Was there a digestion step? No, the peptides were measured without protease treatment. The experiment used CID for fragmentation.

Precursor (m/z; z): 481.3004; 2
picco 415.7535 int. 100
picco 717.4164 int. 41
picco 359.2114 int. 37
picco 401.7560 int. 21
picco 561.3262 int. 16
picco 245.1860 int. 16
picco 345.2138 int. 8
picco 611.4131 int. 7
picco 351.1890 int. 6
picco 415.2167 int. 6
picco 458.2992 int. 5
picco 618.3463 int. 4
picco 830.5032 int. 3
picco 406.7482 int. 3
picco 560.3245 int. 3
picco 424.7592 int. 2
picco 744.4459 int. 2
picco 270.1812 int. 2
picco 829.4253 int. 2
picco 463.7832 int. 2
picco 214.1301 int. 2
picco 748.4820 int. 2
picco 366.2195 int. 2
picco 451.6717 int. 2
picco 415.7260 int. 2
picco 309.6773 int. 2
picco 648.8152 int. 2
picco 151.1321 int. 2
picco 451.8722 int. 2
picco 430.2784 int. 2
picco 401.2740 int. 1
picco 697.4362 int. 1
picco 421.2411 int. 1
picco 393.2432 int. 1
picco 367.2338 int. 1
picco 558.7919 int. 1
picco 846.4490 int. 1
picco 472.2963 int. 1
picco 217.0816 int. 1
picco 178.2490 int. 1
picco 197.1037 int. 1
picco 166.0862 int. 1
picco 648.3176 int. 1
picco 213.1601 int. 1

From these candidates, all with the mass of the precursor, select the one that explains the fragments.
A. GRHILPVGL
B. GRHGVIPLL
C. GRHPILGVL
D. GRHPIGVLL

D = GRHPIGVLL. Matches among the b and y ions: 6 for A, 9 for B, 9 for C and 12 for D.

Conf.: 0.99
Fragment annotation: b2-NH3 197.10, int(VL) 213.16, b2 214.13, y2 245.19, int(IGV) 270.18, b6²⁺ 309.68, b3 351.19, b7²⁺ 359.21, int(PIGV) 367.23, y4 401.27, b8-H2O²⁺ 406.75, b8²⁺ 415.75, precursor-H2O²⁺ 472.30, b5 561.33, y6 611.41, b6 618.35, b7 717.42, b8 830.50